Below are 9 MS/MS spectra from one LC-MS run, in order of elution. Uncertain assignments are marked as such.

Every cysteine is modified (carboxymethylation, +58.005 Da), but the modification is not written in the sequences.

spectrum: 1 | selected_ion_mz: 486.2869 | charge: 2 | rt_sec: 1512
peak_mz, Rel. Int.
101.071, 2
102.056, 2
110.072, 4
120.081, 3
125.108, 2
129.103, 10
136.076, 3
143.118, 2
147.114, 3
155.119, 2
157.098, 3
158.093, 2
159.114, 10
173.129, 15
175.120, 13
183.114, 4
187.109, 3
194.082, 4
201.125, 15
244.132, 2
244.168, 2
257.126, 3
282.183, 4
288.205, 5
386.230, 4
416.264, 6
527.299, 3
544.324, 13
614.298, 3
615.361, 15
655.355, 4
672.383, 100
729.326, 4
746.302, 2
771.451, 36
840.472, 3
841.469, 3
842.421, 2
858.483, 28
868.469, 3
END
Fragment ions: 175.120 (y1), 288.205 (y2), 416.264 (y3), 544.324 (y4), 615.361 (y5), 672.383 (y6), 771.451 (y7), 386.230 (y7^2), 858.483 (y8), 201.125 (b2), 158.093 (y1-17), 527.299 (y4-17), 655.355 (y6-17), 840.472 (y8-18), 183.114 (b2-18), 282.183 (b3-18), 173.129 (a2), 129.103 (int(VG-28)), 157.098 (int(VG)), 159.114 (int(SV-28)), 187.109 (int(SV)), 244.132 (int(SVG)), 257.126 (int(QQ)), 101.071 (Imm-Q), 841.469 (y8-18 13C)
Proposed peptide: LSVGAQQIR 0.99

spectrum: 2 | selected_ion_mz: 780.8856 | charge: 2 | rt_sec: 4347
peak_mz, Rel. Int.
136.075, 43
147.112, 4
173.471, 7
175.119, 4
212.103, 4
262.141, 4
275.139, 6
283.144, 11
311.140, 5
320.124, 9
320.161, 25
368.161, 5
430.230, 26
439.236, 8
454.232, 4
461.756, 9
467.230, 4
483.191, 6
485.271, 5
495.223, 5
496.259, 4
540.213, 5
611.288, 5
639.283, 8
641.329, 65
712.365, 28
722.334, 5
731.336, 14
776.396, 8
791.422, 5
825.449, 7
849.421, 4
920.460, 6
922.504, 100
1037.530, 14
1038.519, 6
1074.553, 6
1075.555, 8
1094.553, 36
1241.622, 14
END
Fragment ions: 147.112 (y1), 262.141 (y2), 430.230 (y4), 641.329 (y6), 712.365 (y7), 825.449 (y8), 922.504 (y9), 461.756 (y9^2), 1037.530 (y10), 1094.553 (y11), 1241.622 (y12), 320.161 (b3), 467.230 (b4), 639.283 (b6), 849.421 (b8), 920.460 (b9), 439.236 (a4), 611.288 (a6), 212.103 (int(PN)), 283.144 (int(APN)), 311.140 (int(YF)), 320.124 (int(FGD)), 368.161 (int(GYF)), 483.191 (int(YFGD)), 495.223 (int(PNPAD)), 136.075 (Imm-Y)
Proposed peptide: VGYFGDPLAPNPADK 0.99

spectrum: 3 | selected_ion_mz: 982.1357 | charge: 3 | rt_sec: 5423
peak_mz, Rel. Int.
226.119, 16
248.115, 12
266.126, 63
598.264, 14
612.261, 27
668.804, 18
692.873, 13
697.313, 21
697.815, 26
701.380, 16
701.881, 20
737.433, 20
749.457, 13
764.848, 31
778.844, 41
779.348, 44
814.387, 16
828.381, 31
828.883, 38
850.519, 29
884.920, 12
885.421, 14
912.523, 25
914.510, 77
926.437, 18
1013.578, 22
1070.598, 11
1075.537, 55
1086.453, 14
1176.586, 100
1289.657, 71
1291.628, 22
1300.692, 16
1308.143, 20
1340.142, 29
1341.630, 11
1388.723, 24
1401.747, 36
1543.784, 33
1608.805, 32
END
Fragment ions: 914.510 (y9), 1075.537 (y10), 1176.586 (y11), 1289.657 (y12), 1388.723 (y13), 1608.805 (y15), 1291.628 (y22^2), 1340.142 (y23^2), 266.126 (b3), 1086.453 (b9), 612.261 (b10^2), 668.804 (b11^2), 697.313 (b12^2), 778.844 (b13^2), 828.381 (b14^2), 884.920 (b15^2), 1308.143 (y23-64^2), 248.115 (b3-18), 926.437 (b16-18^2), 697.815 (b12^2 13C), 779.348 (b13^2 13C), 828.883 (b14^2 13C), 885.421 (b15^2 13C)
Proposed peptide: AGHPFM(ox)WNEHLGYVLTCPSNLGTGLR 0.90

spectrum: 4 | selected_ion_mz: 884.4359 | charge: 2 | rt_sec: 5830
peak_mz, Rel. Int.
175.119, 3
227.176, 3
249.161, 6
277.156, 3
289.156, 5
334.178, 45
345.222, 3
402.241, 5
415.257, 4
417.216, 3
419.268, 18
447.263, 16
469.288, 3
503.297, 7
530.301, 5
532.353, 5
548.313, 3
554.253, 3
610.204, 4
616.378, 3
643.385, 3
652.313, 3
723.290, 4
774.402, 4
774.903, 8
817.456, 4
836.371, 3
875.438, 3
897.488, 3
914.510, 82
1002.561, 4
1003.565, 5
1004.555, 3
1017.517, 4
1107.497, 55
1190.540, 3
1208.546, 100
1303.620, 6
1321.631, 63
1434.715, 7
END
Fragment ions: none
Proposed peptide: not identified

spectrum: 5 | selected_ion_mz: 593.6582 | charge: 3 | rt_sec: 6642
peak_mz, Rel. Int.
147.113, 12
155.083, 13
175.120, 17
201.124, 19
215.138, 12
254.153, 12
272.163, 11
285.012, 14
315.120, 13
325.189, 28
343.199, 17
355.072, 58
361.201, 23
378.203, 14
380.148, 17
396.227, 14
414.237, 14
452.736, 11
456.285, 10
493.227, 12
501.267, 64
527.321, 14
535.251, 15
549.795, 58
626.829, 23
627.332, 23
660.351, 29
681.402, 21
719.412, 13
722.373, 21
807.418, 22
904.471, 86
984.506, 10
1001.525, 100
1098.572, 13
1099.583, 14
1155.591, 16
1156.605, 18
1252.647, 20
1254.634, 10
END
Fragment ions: 175.120 (y1), 361.201 (y2), 660.351 (y5), 807.418 (y6), 904.471 (y7), 452.736 (y7^2), 1001.525 (y8), 501.267 (y8^2), 1098.572 (y9), 549.795 (y9^2), 1155.591 (y10), 1252.647 (y11), 626.829 (y11^2), 343.199 (b4), 456.285 (b5), 527.321 (b6), 681.402 (b8), 984.506 (y8-17), 325.189 (b4-18), 155.083 (int(PG)), 201.124 (int(IS)), 254.153 (int(AIS-18)), 272.163 (int(AIS)), 627.332 (y11^2 13C), 1099.583 (y9 13C)
Proposed peptide: AAISLAPGPPPFGLEWR 0.99

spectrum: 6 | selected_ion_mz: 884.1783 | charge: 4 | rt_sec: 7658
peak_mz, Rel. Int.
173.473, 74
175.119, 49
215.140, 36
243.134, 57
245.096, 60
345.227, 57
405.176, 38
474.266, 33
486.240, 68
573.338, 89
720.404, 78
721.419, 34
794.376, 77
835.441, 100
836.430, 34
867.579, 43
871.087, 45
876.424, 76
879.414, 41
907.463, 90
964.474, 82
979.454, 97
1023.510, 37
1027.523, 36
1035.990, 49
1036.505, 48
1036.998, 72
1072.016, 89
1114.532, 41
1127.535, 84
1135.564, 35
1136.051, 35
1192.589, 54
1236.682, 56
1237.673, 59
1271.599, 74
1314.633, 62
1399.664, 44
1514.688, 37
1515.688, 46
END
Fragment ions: 175.119 (y1), 345.227 (y3), 474.266 (y4), 573.338 (y5), 720.404 (y6), 835.441 (y7), 964.474 (y8), 1127.535 (y9), 1271.599 (y11), 1399.664 (y12), 1514.688 (y13), 979.454 (y17^2), 1035.990 (y18^2), 1135.564 (y20^2), 876.424 (y23^3), 243.134 (b2), 794.376 (b6), 907.463 (b7), 215.140 (a2), 245.096 (int(PM(ox))), 405.176 (int(FEQ)), 486.240 (int(PM(ox)LQ)), 1515.688 (y13 13C)
Proposed peptide: IEFEQFLPM(ox)LQAISNNKDQGSYEDFVEGLR 0.99

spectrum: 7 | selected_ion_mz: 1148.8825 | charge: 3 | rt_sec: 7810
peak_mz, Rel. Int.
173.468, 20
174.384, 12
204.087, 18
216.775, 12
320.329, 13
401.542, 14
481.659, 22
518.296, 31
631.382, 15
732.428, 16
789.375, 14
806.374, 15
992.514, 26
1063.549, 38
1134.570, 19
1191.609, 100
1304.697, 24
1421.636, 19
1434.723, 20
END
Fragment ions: 518.296 (y4), 631.382 (y5), 732.428 (y6), 992.514 (y8), 1063.549 (y9), 1191.609 (y11), 1304.697 (y12), 1421.636 (b12-17)
Proposed peptide: YWSQQIEESTSVVTSQSAEIGAAEMTLTELR 0.90

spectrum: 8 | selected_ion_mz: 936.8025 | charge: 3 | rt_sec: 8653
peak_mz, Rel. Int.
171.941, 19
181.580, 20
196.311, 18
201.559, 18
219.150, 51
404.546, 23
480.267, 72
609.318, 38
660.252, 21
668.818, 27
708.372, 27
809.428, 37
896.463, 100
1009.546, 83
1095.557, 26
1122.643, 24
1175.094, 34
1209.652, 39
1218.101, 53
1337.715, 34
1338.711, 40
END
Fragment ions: 480.267 (y4), 609.318 (y5), 708.372 (y6), 809.428 (y7), 896.463 (y8), 1009.546 (y9), 1122.643 (y10), 1209.652 (y11), 1337.715 (y12), 219.150 (a2), 1338.711 (y12 13C)
Proposed peptide: VFQSSANYAENFIQSIISTVEPAHR 0.90

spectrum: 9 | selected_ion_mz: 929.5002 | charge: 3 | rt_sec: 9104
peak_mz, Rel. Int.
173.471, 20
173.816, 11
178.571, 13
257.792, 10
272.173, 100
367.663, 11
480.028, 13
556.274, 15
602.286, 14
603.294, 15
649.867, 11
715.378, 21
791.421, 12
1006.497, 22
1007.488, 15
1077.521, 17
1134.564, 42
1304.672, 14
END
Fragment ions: 272.173 (y2), 602.286 (y5), 715.378 (y6), 1006.497 (y8), 1077.521 (y9), 1134.564 (y10), 1304.672 (y12)
Proposed peptide: AGSVPSLAAGLLFGGLAGLGAYQLSQDPR 0.90

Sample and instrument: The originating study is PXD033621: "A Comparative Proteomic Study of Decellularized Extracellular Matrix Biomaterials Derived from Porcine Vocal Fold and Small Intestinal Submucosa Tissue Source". Sample origin: Sus scrofa. Sample conditions: material: vocal fold; treatment: decellularized. The sample was digested using trypsin. Tandem mass spectra were obtained on Orbitrap Fusion.